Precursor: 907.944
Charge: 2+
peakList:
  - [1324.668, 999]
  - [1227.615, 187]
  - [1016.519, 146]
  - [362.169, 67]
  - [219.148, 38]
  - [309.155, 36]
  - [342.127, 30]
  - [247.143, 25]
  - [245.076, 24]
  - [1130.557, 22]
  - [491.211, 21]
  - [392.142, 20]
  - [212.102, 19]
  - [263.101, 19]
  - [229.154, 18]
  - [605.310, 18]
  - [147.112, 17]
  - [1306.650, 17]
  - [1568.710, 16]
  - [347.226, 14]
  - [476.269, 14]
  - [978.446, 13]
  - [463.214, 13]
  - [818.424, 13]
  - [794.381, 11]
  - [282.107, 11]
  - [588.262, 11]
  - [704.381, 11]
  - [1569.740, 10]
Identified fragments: 147.112 (y1 +K); 347.226 (y3 +SL); 476.269 (y4 +E); 605.310 (y5 +E); 704.381 (y6 +V); 818.424 (y7 +N); 1016.519 (y9 +PT); 1130.557 (y10 +N); 1227.615 (y11 +P); 1324.668 (y12 +P); 247.143 (b2 +VF); 362.169 (b3 +D); 491.211 (b4 +E); 588.262 (b5 +P); 1306.650 (y12-18); 219.148 (a2); 463.214 (a4); 212.102 (int(PN)); 245.076 (int(DE)); 263.101 (int(FD)); 309.155 (int(PPN)); 342.127 (int(DEP)); 392.142 (int(FDE))
Match: VFDEPPNPTNVEESLK
Certainty: confident
PTMs: none; Elemental formula: C80H123N19O29; Monoisotopic mass: 1813.8734 Da; Bonds covered: 12 of 15; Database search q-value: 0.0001; Protein: Tropomodulin-3 (TMOD3, Q9NYL9); Residues: 176-191; Species: Homo sapiens; Order taken from the database: V1-F2, P8-T9, S14-L15

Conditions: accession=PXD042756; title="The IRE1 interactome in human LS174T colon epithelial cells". The specimen is from Homo sapiens. The sample: strain: LS174T; material: colon epithelial cell line. The proteins underwent trypsin digestion. Tandem mass spectra were obtained on Q Exactive. Peaks come from MaxQuant's processed lists, in which most multiply charged fragments are given as 1+.